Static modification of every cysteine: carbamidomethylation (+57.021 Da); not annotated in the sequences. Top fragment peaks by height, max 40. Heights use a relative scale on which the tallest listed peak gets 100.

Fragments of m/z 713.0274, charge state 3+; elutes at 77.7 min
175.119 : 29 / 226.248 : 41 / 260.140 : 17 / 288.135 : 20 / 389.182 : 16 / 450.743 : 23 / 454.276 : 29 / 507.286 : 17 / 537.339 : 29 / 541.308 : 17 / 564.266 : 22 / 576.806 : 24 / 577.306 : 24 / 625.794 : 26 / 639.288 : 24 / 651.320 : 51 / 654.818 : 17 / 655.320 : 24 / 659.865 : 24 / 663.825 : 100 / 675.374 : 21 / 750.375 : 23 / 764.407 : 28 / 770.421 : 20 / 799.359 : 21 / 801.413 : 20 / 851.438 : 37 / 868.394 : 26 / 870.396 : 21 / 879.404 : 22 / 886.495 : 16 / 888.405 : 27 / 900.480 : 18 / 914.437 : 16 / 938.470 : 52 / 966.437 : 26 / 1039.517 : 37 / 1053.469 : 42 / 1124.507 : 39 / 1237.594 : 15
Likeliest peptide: ASQASSVAVVLASSESVSNESK
Certainty: 90%
Could also be: none close
Chemical formula: C87H149N25O37
Calculated mass: 2136.0546 Da
Error: +2.7 ppm
Share of listed intensity explained: 19%
Bonds covered: 7 of 21
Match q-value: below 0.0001
Precursor neutral mass: 2136.060 Da
Order not fixed by the main ion series: A1-V9, E15-V17, S18-K22
Identified fragments:
m/z 564.266: y5
m/z 879.404: y8
m/z 966.437: y9
m/z 1053.469: y10
m/z 1124.507: y11
m/z 1237.594: y12
m/z 801.413: b9
m/z 900.480: b10

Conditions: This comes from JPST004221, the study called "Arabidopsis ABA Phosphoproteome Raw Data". The sample was obtained from Arabidopsis thaliana. Sample details: strain: Col-0; genotype: wild type; material: shoot; treatment: abscisic acid (ABA); dose: 50 µM; time: 90 min; extract: phosphopeptide enrichment (HAMMOC). The proteins underwent trypsin digestion. Acquired on Q Exactive with HCD.